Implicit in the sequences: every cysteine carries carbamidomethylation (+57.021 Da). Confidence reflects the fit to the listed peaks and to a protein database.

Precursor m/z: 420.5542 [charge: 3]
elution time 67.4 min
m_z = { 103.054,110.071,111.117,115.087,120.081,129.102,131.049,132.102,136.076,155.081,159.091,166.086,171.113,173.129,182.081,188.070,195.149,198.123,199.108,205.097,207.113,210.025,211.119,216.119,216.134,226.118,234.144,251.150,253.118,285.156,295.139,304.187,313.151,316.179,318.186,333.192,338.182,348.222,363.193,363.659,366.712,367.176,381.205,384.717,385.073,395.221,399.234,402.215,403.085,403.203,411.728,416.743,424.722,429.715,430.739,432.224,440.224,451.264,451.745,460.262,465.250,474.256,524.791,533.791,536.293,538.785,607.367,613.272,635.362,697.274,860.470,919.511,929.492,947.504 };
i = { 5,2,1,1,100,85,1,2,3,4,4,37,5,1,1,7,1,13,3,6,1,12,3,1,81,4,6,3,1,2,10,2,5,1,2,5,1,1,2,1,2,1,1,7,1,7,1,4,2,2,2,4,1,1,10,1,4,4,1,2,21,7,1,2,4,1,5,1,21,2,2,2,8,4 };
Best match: LERHVPGASFF
Chance of being right: 99%
Other contenders: none close
Mods: none; Chemical formula: C59H86N16O15; Protein: Thiosulfate sulfurtransferase (TST, Q16762)
Labelled peaks: 110.071: imm(H), 120.081: imm(F), 155.081: int. PG, 166.086: y1, 226.118: int. PGA, 313.151: y2, 318.186: b5^2, 366.712: b6^2, 395.221: b7^2, 399.234: b3, 430.739: b8^2, 465.250: b9-H2O^2, 474.256: b9^2, 536.293: b4, 538.785: b10-H2O^2, 607.367: a5, 635.362: b5, 860.470: b8, 919.511: a9, 929.492: b9-H2O, 947.504: b9

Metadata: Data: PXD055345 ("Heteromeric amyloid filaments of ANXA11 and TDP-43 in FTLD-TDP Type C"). Source species: Homo sapiens. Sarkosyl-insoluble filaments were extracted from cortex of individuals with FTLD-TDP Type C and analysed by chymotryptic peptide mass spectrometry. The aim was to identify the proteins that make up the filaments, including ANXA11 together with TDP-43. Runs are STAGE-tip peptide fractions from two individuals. Recorded for this sample: material: prefrontal cortex, sarkosyl-insoluble filament extract; clinical group: FTLD-TDP type C; extract: sarkosyl-insoluble, chymotrypsin digest; fraction: 1. Digestion was done with chymotrypsin. Data were collected with HCD fragmentation on Q Exactive Plus.